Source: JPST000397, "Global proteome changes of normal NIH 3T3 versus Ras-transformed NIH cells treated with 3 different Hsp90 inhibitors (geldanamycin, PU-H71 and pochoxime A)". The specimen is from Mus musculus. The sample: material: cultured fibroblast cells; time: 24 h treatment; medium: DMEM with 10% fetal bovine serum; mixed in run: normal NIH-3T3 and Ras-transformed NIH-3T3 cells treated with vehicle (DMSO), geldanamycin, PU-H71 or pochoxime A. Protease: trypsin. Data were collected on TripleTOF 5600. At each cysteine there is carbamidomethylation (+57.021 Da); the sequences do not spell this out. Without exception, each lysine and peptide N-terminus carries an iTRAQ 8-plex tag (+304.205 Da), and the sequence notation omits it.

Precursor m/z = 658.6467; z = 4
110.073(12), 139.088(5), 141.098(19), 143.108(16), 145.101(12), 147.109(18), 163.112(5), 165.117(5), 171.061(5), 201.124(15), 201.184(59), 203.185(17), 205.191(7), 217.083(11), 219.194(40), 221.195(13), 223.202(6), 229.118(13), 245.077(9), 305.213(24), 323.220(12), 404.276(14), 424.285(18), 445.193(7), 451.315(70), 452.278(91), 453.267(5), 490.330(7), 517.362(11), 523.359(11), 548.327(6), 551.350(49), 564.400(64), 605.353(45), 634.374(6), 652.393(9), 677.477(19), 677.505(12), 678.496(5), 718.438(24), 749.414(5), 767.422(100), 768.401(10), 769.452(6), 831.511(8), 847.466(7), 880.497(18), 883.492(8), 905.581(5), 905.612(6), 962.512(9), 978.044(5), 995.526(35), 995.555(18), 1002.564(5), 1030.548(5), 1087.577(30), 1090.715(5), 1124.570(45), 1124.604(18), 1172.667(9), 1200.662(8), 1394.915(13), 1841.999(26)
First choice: FVTDIDELGKDLLLK
Confidence in the match: confident
Modifications: only the fixed ones
Calculated monoisotopic mass: 2630.5663 Da
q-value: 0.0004
Measured neutral mass: 2630.558 Da
Matched peaks: 201.124 -> int. VT, 217.083 -> int. TD, 229.118 -> int. DI, 245.077 -> int. DE, 305.213 -> intact tag, 424.285 -> a1, 445.193 -> int. TDID, 451.315 -> y1, 452.278 -> b1, 523.359 -> a2, 548.327 -> int. KD, 551.350 -> b2, 564.400 -> y2, 605.353 -> int. GKD, 634.374 -> b3-18, 652.393 -> b3, 677.477 -> y3, 718.438 -> int. LGKD, 749.414 -> b4-18, 767.422 -> b4, 880.497 -> b5, 905.581 -> y5, 978.044 -> b12^2, 995.526 -> b6, 1124.570 -> b7, 1394.915 -> y7, 1841.999 -> b11